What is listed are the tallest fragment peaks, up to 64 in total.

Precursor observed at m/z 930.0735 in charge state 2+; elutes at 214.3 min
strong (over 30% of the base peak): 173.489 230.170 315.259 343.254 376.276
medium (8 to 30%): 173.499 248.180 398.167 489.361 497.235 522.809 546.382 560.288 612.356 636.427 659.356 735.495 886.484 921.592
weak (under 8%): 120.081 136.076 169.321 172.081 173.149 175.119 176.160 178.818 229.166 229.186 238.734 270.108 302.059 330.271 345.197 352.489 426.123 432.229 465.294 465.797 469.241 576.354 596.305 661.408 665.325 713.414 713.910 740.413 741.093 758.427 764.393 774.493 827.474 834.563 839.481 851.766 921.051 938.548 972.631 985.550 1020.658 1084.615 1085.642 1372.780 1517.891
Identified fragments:
376.276  y1 +K(tmt)
489.361  y2 +I
636.427  y3 +F
735.495  y4 +V
834.563  y5 +V
921.592  y6 +S
1020.658  y7 +V
343.254  b1 +(tmt)-I
612.356  b4 +PGD
740.413  b5 +Q
839.481  b6 +V
938.548  b7 +V
315.259  a1
270.108  internal PGD
398.167  internal PGDQ
497.235  internal PGDQV
596.305  internal PGDQVV
120.081  imm F
230.170  whole tag
Peptide matches: {"(tmt)-IPGDQVVSVVFIK(tmt)": 0.99}
Calculated mass: 1858.1334 Da
Precursor mass error: -0.5 ppm
Intensity explained: 54%
Backbone bonds with an ion: 10 of 12
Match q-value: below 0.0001
Neutral mass: 1858.132 Da
Order not shown by the fragments: P2-D4
Looks chimeric with: (tmt)-DSQVVQVVLDGLK(tmt)/2 at m/z 929.56, with b2 432.229, y3 546.382, b3 560.288, b4 659.356, y4 661.408, b5 758.427, y5 774.493, b6 886.484, y7 972.631, b7 985.550, b8 1084.615

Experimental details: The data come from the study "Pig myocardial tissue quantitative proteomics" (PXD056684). Taxon: Sus scrofa domesticus. Recorded for this sample: strain: Large White; material: myocardial tissue. enzyme=trypsin. Peptides were fragmented with HCD and the spectra were recorded on Orbitrap Fusion.